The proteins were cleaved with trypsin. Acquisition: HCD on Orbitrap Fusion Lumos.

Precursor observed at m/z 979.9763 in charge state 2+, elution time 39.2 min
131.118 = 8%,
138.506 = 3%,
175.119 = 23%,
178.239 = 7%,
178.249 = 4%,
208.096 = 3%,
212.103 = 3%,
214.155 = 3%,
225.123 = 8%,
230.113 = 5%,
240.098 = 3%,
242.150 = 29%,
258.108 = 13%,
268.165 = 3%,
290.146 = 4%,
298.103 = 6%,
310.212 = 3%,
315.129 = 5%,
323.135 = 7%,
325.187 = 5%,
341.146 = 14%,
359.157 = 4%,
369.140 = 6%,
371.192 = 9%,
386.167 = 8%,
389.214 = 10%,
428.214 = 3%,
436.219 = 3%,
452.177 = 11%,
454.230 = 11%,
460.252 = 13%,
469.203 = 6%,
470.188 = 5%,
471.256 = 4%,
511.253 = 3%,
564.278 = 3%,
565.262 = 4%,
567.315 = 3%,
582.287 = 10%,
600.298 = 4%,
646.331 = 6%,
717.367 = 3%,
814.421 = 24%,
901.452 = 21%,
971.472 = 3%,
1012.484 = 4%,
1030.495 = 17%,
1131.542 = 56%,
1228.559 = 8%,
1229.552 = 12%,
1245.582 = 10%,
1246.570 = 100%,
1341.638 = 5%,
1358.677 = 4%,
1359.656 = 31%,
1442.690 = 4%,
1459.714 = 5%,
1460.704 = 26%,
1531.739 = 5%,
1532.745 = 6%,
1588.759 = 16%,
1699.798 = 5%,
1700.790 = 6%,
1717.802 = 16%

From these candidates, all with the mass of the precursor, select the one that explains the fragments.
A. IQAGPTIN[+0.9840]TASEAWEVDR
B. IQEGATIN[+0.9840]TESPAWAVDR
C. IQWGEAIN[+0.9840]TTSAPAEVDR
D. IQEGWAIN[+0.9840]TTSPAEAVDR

B (IQEGATIN[+0.9840]TESPAWAVDR). Matching the b and y ions to the spectrum gives 5 for A, 20 for B, 6 for C and 10 for D.

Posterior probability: 0.99
Annotation: {"175.119": "y1", "290.146": "y2", "389.214": "y3", "460.252": "y4", "646.331": "y5", "717.367": "y6", "814.421": "y7", "901.452": "y8", "1030.495": "y9", "1131.542": "y10", "1246.570": "y11", "1359.656": "y12", "1460.704": "y13", "1531.739": "y14", "1588.759": "y15", "1717.802": "y16", "242.150": "b2", "371.192": "b3", "428.214": "b4", "600.298": "b6", "1012.484": "y9-H2O", "1228.559": "y11-H2O", "1229.552": "y11-NH3", "1341.638": "y12-H2O", "1442.690": "y13-H2O", "1699.798": "y16-H2O", "1700.790": "y16-NH3", "225.123": "b2-NH3", "582.287": "b6-H2O", "214.155": "a2", "212.103": "GAT-H2O internal", "230.113": "GAT internal", "240.098": "QE-H2O internal", "258.108": "QE internal", "315.129": "QEG internal", "359.157": "EGAT internal", "386.167": "QEGA internal", "1532.745": "y14 isotope"}